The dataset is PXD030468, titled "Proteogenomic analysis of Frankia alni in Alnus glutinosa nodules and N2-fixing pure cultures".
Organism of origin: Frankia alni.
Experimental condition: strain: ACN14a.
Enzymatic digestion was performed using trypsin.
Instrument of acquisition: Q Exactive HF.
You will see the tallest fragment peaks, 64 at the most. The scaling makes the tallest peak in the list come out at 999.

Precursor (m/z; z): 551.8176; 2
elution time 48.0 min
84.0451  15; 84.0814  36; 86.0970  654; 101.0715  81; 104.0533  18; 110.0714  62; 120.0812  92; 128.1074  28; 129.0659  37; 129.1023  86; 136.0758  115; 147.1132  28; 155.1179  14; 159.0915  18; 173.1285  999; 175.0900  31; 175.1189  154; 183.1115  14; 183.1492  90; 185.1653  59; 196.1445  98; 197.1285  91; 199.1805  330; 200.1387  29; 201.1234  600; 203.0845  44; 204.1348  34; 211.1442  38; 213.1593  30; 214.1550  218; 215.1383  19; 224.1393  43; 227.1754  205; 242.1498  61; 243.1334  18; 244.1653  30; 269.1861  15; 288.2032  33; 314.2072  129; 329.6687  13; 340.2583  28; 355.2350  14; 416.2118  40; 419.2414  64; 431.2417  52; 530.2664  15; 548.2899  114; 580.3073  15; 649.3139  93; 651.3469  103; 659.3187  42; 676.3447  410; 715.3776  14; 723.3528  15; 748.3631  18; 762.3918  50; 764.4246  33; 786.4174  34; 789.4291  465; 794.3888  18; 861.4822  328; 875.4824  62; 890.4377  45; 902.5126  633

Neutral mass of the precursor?
1101.621 Da, the result of (m/z minus 1.00728) times 2.

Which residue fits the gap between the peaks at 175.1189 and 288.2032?
Taking the difference yields 113.0843, in agreement with leucine or isoleucine (L/I), residue mass 113.0841.

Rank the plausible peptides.
TVIIQEMIR (firm)

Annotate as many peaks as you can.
{"84.0451": "imm(E-18)", "86.0970": "imm(L/I)", "101.0715": "imm(Q)", "104.0533": "imm(M)", "173.1285": "a2", "175.1189": "y1", "183.1115": "b2-18", "185.1653": "int VI-28", "199.1805": "int II-28", "201.1234": "b2", "213.1593": "int VI", "214.1550": "int IQ-28", "227.1754": "int II", "242.1498": "int IQ", "288.2032": "y2", "314.2072": "b3", "329.6687": "y5-18^2", "355.2350": "int IIQ", "419.2414": "y3", "548.2899": "y4", "659.3187": "y5-17", "676.3447": "y5", "789.4291": "y6", "902.5126": "y7"}

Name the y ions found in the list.
y1, y2, y3, y4, y5, y6 and y7.